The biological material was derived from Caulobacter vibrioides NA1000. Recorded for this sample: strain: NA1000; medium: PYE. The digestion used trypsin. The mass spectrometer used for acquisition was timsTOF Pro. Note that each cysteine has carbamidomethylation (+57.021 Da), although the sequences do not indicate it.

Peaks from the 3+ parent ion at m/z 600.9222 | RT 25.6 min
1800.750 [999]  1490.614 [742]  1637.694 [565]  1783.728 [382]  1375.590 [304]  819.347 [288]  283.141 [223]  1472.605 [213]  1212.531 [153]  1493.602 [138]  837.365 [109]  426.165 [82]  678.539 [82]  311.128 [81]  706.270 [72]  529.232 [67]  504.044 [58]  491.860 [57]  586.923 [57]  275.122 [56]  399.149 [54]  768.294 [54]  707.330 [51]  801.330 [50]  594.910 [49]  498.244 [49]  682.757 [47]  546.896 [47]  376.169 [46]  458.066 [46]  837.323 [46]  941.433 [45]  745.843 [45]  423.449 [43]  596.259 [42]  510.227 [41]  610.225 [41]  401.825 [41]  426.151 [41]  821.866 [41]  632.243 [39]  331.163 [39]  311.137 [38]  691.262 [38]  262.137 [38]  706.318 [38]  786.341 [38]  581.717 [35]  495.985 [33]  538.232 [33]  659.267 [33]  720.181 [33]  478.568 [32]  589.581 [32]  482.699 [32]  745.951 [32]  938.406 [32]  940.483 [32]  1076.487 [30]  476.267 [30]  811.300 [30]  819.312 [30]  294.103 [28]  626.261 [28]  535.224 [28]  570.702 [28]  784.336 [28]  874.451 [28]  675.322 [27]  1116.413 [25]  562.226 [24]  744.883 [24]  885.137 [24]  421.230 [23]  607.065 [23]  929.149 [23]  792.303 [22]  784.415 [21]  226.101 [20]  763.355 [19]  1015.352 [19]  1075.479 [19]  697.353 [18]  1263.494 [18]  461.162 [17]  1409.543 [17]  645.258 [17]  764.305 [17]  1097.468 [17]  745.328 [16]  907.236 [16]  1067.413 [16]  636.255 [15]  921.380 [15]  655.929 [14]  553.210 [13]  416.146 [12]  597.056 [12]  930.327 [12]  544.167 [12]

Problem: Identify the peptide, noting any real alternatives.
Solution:
1. YFDYHHTMDDTLDK (confidence 99%)

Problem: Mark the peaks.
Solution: 262.14 (y2), 476.27 (y4), 706.32 (y6), 837.37 (y7), 938.41 (y8), 1075.48 (y9), 538.23 (y9^2), 1212.53 (y10), 1375.59 (y11), 1490.61 (y12), 1637.69 (y13), 819.35 (y13^2), 311.14 (b2), 426.17 (b3), 482.70 (b7^2), 921.38 (y8-17), 529.23 (y9-18^2), 1472.61 (y12-18), 283.14 (a2), 594.91 (precursor-18^3), 1800.75 (precursor), 275.12 (internal HH), 376.17 (internal HHT), 553.21 (internal DYHH)

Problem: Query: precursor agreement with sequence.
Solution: Error in ppm: -0.7 (calculated m/z 600.9226).